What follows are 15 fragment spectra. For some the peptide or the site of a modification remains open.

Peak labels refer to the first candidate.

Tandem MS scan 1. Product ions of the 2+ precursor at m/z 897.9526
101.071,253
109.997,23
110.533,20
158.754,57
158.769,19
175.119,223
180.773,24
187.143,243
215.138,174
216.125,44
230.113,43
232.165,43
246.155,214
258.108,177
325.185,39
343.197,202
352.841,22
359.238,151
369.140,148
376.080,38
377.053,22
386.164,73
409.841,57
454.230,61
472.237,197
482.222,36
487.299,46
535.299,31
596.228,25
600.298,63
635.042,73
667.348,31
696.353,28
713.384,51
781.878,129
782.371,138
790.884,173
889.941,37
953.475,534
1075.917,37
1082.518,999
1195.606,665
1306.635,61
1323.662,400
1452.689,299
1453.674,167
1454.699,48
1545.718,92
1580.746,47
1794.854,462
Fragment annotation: 175.119 = y1 | 246.155 = y2 | 359.238 = y3 | 487.299 = y4 | 953.475 = y9 | 1082.518 = y10 | 1195.606 = y11 | 1323.662 = y12 | 1452.689 = y13 | 1580.746 = y14 | 790.884 = y14^2+ | 215.138 = b2 | 343.197 = b3 | 472.237 = b4 | 600.298 = b5 | 713.384 = b6 | 667.348 = y6-H2O | 1306.635 = y12-NH3 | 781.878 = y14-H2O^2+ | 782.371 = y14-NH3^2+ | 325.185 = b3-H2O | 454.230 = b4-H2O | 696.353 = b6-NH3 | 187.143 = a2 | 230.113 = internal TQ | 258.108 = internal QE | 386.164 = internal QEQ | 101.071 = immonium Q
Putative peptide: TLQEQLENGPN(-nh3)TQLAR
Match confidence: possible, 50%
Other contenders: TLQEQLEN(-nh3)GPNTQLAR - unlikely, 20%; something else - unlikely, 30%
Measured neutral mass: 1793.891 Da

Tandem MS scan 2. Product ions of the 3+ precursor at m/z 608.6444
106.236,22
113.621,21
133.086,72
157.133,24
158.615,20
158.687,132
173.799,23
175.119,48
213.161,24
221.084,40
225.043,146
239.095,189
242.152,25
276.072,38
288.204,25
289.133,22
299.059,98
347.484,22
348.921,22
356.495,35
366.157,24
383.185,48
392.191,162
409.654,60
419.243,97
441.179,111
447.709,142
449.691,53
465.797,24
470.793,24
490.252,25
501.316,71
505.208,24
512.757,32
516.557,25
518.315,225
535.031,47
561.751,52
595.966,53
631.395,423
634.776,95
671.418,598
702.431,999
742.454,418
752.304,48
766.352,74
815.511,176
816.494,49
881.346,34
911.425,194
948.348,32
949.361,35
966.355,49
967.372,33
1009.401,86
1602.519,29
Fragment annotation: 175.119 = y1 | 419.243 = y3 | 518.315 = y4 | 631.395 = y5 | 702.431 = y6 | 815.511 = y7 | 752.304 = b7 | 881.346 = b8 | 441.179 = b8^2+ | 1009.401 = b9 | 505.208 = b9^2+ | 561.751 = b10^2+ | 289.133 = y2-NH3 | 392.191 = b8-H3PO4^2+ | 911.425 = b9-H3PO4 | 512.757 = b10-H3PO4^2+ | 213.161 = internal LV | 242.152 = internal QI
Putative peptide: GSRGS(ph)LNEQIALVLMR
Match confidence: likely, 70%
Other contenders: GS(ph)RGSLNEQIALVLMR - unlikely, 25%
Measured neutral mass: 1822.911 Da

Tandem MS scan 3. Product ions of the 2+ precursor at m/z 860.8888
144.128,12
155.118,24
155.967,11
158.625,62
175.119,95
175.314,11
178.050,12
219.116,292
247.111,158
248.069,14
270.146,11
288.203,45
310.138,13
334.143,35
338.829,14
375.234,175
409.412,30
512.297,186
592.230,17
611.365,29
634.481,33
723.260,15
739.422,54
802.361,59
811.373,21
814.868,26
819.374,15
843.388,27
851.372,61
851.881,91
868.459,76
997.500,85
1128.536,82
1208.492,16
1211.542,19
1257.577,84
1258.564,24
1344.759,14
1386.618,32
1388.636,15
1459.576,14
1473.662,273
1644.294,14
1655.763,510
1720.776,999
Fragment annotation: 175.119 = y1 | 288.203 = y2 | 375.234 = y3 | 512.297 = y4 | 611.365 = y5 | 739.422 = y6 | 868.459 = y7 | 997.500 = y8 | 1128.536 = y9 | 1257.577 = y10 | 1386.618 = y11 | 1473.662 = y12 | 247.111 = b2 | 334.143 = b3 | 592.230 = b5 | 723.260 = b6 | 1208.492 = b10 | 270.146 = b3-CH4SO | 219.116 = a2 | 851.372 = parent-H2O^2+ | 851.881 = parent-NH3^2+
Putative peptide: M(ox)VSEEMEEQVHSIR isolated at M+1
Match confidence: confident, 99%
Other contenders: none
Calculated mass: 1718.7604 Da
Matched intensity: 49%
Measured neutral mass: 1719.763 Da (M+1 peak)

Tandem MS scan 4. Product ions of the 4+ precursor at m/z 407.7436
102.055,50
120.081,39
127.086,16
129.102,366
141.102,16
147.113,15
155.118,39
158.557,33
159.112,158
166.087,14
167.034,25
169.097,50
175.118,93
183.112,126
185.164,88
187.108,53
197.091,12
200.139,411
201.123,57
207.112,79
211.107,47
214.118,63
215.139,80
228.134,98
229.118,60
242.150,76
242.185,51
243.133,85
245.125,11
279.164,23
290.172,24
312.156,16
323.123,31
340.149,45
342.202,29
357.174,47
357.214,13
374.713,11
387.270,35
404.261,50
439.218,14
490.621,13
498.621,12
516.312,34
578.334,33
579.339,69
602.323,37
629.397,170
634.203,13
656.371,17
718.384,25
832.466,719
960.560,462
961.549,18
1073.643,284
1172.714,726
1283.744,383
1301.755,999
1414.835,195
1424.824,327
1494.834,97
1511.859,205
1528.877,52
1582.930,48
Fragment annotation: 175.118 = y1 | 404.261 = y3 | 832.466 = y6 | 960.560 = y7 | 1073.643 = y8 | 1172.714 = y9 | 1301.755 = y10 | 1414.835 = y11 | 1528.877 = y12 | 214.118 = b2 | 718.384 = y5-NH3 | 1283.744 = y10-H2O | 1511.859 = y12-NH3 | 197.091 = b2-NH3 | 439.218 = b4-NH3 | 200.139 = internal NL-CO | 201.123 = internal EV-CO | 211.107 = internal EV-H2O | 215.139 = internal IT | 228.134 = internal NL | 229.118 = internal EV | 242.185 = internal IK | 243.133 = internal LE | 342.202 = internal LEV | 357.174 = internal NLE | 102.055 = immonium E
Putative peptide: VNLEVIKPW(diox)ITKR
Match confidence: probable, 85%
Other contenders: something else - unlikely, 15%
Calculated mass: 1626.9457 Da
Matched intensity: 70%
Measured neutral mass: 1626.945 Da

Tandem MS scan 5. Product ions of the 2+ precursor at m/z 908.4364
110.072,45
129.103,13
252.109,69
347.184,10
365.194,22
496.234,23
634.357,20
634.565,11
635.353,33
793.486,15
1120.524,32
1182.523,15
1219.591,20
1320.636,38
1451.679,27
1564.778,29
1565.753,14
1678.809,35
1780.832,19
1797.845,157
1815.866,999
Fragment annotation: 634.357 = y6 | 1120.524 = y10 | 1219.591 = y11 | 1320.636 = y12 | 1451.679 = y13 | 1564.778 = y14 | 1678.809 = y15 | 252.109 = b2 | 365.194 = b3 | 496.234 = b4 | 1182.523 = b10 | 129.103 = y1-H2O | 347.184 = b3-H2O | 1815.866 = parent | 110.072 = immonium H
Putative peptide: HNLMTVEQNN(deam)GSSQKK
Match confidence: likely, 80%
Other contenders: HNLMTVEQN(deam)NGSSQKK - unlikely, 5%; something else - unlikely, 15%
Measured neutral mass: 1814.858 Da

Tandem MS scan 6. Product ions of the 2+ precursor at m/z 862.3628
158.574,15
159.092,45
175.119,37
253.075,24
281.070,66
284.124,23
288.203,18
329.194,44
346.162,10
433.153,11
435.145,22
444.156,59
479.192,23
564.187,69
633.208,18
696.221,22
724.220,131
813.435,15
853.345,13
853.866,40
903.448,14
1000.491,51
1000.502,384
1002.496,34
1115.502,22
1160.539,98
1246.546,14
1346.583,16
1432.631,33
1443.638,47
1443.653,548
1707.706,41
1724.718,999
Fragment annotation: 175.119 = y1 | 288.203 = y2 | 903.448 = y7 | 1000.502 = y8 | 1160.539 = y9 | 1443.653 = y12 | 281.070 = b2 | 435.145 = b4 | 564.187 = b5 | 724.220 = b6 | 253.075 = a2 | 696.221 = a6 | 284.124 = internal PGE | 444.156 = internal PGEC(cam)
Putative peptide: C(pyrocam)HPGEC(cam)PPC(cam)VQMLR
Match confidence: likely, 75%
Other contenders: something else - unlikely, 25%
Measured neutral mass: 1722.711 Da

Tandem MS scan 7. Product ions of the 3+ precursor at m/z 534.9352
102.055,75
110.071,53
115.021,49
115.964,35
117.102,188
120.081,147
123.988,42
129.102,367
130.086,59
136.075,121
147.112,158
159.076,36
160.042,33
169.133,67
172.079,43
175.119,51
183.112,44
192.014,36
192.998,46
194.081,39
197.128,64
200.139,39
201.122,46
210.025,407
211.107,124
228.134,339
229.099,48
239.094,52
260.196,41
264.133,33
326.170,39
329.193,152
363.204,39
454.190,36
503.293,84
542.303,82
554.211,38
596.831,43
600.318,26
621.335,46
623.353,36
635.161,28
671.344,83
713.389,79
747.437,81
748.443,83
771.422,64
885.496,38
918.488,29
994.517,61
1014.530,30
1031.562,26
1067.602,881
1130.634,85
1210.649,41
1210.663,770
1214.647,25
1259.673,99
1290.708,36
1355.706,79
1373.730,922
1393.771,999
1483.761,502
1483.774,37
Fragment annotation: 175.119 = y1 | 329.193 = y3 | 542.303 = y5 | 671.344 = y6 | 994.517 = y9-H2O | 102.055 = immonium E
Putative peptide: LMGC(cam)QDILENVPGR isolated at M+1
Match confidence: unlikely, 25%
Other contenders: something else - likely, 75%
Measured neutral mass: 1601.784 Da (M+1 peak)

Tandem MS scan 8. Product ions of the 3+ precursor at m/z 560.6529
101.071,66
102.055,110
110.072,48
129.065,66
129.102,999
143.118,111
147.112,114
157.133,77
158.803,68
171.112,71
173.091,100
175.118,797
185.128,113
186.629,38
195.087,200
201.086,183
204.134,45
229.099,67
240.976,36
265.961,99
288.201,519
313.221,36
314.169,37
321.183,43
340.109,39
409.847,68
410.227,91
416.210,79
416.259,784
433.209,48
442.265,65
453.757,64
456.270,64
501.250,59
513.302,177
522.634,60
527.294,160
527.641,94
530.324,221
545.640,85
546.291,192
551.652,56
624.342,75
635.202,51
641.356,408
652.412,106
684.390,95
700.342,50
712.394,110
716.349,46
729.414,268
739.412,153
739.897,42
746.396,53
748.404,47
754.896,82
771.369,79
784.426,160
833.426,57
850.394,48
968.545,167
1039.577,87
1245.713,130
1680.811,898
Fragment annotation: 175.118 = y1 | 288.201 = y2 | 416.259 = y3 | 527.294 = y4 | 968.545 = y8 | 1039.577 = y9 | 313.221 = b3 | 442.265 = b4 | 513.302 = b5 | 641.356 = b6 | 321.183 = b6^2+ | 712.394 = b7 | 314.169 = internal IAE | 101.071 = immonium Q | 102.055 = immonium E
Putative peptide: KIAEAQAKLAEE(-h2o)QLR
Match confidence: likely, 80%
Other contenders: KIAEAQAKLAE(-h2o)EQLR - unlikely, 5%
Measured neutral mass: 1678.937 Da

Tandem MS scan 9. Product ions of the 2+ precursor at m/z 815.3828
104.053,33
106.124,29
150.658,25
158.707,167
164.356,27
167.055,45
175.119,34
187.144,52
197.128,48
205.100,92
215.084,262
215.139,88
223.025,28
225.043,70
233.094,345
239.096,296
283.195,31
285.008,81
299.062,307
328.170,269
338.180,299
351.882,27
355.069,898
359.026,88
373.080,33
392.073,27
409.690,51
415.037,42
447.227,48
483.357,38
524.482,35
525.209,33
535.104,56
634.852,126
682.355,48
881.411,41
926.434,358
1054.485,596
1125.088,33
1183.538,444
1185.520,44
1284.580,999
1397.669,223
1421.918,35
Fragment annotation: 175.119 = y1 | 338.180 = y2 | 926.434 = y7 | 1054.485 = y8 | 1183.538 = y9 | 1284.580 = y10 | 1397.669 = y11 | 233.094 = b2 | 447.227 = b4 | 215.084 = b2-H2O | 328.170 = b3-H2O | 205.100 = a2 | 187.144 = internal TI-CO | 197.128 = internal TI-H2O | 215.139 = internal TI | 104.053 = immonium M
Putative peptide: MTITEQKYE(-h2o)GEYR
Match confidence: unlikely, 35%
Other contenders: MTITEQKYEGE(-h2o)YR - unlikely, 35%; something else - unlikely, 30%
Measured neutral mass: 1628.751 Da

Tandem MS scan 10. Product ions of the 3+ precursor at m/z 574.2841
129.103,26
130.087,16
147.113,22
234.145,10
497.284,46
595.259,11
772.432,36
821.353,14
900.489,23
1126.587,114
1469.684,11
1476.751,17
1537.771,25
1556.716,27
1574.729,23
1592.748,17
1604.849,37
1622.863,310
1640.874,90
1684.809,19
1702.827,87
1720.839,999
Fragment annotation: 147.113 = y1 | 234.145 = y2 | 772.432 = y7 | 900.489 = y8 | 1126.587 = y10 | 595.259 = b5 | 821.353 = b7 | 1574.729 = b14 | 129.103 = y1-H2O | 130.087 = y1-NH3 | 497.284 = b5-H3PO4 | 1469.684 = b13-H2O | 1476.751 = b14-H3PO4 | 1556.716 = b14-H2O | 1720.839 = parent
Putative peptide: LARSS(ph)PEQPRPSTSK
Match confidence: likely, 70%
Other contenders: LARS(ph)SPEQPRPSTSK - unlikely, 15%
Measured neutral mass: 1719.830 Da

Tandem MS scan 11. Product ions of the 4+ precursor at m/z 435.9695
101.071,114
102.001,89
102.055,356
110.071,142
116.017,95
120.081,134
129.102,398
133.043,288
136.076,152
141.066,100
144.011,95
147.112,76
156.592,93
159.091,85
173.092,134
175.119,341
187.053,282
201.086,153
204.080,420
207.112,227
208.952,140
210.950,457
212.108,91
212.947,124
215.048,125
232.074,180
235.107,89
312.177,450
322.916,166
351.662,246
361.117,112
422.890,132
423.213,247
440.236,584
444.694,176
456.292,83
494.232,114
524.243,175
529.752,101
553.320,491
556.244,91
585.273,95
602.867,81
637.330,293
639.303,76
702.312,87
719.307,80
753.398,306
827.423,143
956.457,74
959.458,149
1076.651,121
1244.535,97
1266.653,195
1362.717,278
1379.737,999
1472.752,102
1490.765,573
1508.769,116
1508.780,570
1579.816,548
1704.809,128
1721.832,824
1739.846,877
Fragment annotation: 175.119 = y1 | 312.177 = y2 | 156.592 = y2^2+ | 440.236 = y3 | 553.320 = y4 | 753.398 = y6 | 1266.653 = y10 | 422.890 = y10^3+ | 1379.737 = y11 | 1508.780 = y12 | 1579.816 = y13 | 232.074 = b2 | 361.117 = b3 | 444.694 = b7^2+ | 494.232 = b8^2+ | 529.752 = b9^2+ | 423.213 = y3-NH3 | 212.108 = y3-NH3^2+ | 1362.717 = y11-NH3 | 1490.765 = y12-H2O | 133.043 = a1 | 204.080 = a2 | 1739.846 = parent | 173.092 = internal AE-CO | 201.086 = internal AE | 101.071 = immonium Q | 102.055 = immonium E | 110.071 = immonium H
Putative peptide: C(cam)AELEREVAELQHR isolated at M+1
Match confidence: confident, 99%
Other contenders: none
Calculated mass: 1738.8421 Da
Matched intensity: 61%
Measured neutral mass: 1739.849 Da (M+1 peak)

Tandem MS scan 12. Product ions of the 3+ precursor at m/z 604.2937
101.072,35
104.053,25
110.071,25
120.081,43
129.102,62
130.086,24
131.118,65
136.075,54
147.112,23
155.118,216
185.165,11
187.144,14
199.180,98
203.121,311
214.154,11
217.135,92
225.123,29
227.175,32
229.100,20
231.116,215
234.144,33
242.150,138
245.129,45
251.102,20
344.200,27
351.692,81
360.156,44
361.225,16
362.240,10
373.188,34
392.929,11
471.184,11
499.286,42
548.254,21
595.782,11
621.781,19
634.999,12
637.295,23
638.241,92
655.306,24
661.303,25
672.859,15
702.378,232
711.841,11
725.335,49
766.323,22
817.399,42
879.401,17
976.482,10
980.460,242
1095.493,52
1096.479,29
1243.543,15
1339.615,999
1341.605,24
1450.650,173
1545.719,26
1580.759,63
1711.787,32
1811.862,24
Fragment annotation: 147.112 = y1 | 234.144 = y2 | 362.240 = y3 | 702.378 = y6 | 351.692 = y6^2+ | 817.399 = y7 | 980.460 = y8 | 1095.493 = y9 | 548.254 = y9^2+ | 621.781 = y10^2+ | 1339.615 = y11 | 1580.759 = y13 | 1711.787 = y14 | 231.116 = b2 | 344.200 = b3 | 129.102 = y1-H2O | 130.086 = y1-NH3 | 661.303 = y11-H2O^2+ | 1450.650 = y12-NH3 | 725.335 = y12-H2O^2+ | 203.121 = a2 | 214.154 = internal LQ-CO | 217.135 = internal ML-CO | 242.150 = internal LQ | 245.129 = internal ML | 360.156 = internal PFD | 373.188 = internal MLQ | 638.241 = internal PFDYD | 101.072 = immonium Q | 104.053 = immonium M | 120.081 = immonium F | 136.075 = immonium Y
Putative peptide: VMLQPFDYDPNEKSK
Match confidence: confident, 99%
Other contenders: none
Calculated mass: 1809.8607 Da
Matched intensity: 79%
Measured neutral mass: 1809.859 Da

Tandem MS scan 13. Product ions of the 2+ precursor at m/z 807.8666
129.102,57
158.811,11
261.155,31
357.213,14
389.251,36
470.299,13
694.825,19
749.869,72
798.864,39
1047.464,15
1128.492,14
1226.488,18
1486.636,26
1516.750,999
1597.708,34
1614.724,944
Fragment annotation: 261.155 = y3 | 389.251 = y4 | 1486.636 = y13 | 357.213 = b3 | 470.299 = b4 | 1226.488 = b10 | 129.102 = y1-H2O | 1047.464 = y10-H3PO4 | 694.825 = y13-H3PO4^2+ | 1128.492 = b10-H3PO4 | 798.864 = parent-H2O^2+ | 1614.724 = parent
Putative peptide: KVELS(ph)ESEEDKGGK
Match confidence: possible, 45%
Other contenders: KVELSES(ph)EEDKGGK - possible, 40%; something else - unlikely, 15%
Measured neutral mass: 1613.719 Da

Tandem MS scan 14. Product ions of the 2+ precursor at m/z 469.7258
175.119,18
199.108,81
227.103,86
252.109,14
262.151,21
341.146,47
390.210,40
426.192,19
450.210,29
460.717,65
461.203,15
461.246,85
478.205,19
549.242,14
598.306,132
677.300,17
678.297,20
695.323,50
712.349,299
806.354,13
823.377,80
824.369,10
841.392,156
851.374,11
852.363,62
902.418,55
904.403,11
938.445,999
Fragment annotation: 175.119 = y1 | 262.151 = y2 | 390.210 = y3 | 461.246 = y4 | 598.306 = y5 | 712.349 = y6 | 841.392 = y7 | 227.103 = b2 | 341.146 = b3 | 478.205 = b4 | 549.242 = b5 | 677.300 = b6 | 695.323 = y6-NH3 | 823.377 = y7-H2O | 824.369 = y7-NH3 | 199.108 = a2 | 450.210 = a4 | 460.717 = parent-H2O^2+ | 938.445 = parent | 252.109 = internal NH
Putative peptide: PENHAQSR
Match confidence: confident, 99%
Other contenders: none
Calculated mass: 937.4366 Da
Matched intensity: 92%
Measured neutral mass: 937.437 Da

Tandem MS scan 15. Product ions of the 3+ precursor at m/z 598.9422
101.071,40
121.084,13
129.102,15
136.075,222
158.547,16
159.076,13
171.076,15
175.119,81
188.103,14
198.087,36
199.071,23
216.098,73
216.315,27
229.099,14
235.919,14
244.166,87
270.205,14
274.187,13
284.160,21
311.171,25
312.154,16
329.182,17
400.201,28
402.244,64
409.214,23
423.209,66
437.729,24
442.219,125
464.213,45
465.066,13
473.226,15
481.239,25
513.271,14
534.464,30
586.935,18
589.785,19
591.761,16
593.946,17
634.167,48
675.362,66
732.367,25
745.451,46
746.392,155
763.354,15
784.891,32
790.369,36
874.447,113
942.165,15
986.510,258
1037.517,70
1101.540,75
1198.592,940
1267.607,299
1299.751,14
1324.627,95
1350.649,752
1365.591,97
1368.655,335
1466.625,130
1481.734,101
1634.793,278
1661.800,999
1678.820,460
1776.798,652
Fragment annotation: 175.119 = y1 | 986.510 = y9 | 1101.540 = y10 | 1198.592 = y11 | 1365.591 = y12 | 1466.625 = y13 | 790.369 = y14^2+ | 216.098 = b2 | 329.182 = b3 | 1267.607 = y12-H3PO4 | 1368.655 = y13-H3PO4 | 1481.734 = y14-H3PO4 | 784.891 = y15-H3PO4^2+ | 198.087 = b2-H2O | 199.071 = b2-NH3 | 311.171 = b3-H2O | 312.154 = b3-NH3 | 101.071 = a1 | 188.103 = a2
Putative peptide: QSLTS(ph)PDSQSARPANR
Match confidence: probable, 95%
Other contenders: none
Calculated mass: 1793.8058 Da
Matched intensity: 35%
Measured neutral mass: 1793.805 Da

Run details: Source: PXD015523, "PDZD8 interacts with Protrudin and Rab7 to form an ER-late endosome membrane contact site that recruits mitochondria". Sample species: Homo sapiens. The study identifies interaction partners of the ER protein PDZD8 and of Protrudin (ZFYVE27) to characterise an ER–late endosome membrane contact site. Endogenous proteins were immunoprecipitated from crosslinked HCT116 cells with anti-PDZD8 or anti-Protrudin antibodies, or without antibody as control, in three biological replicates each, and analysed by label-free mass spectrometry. Digested with trypsin. The peptides were measured on Q Exactive Plus. Note that fragments of known charge are reported as if singly charged.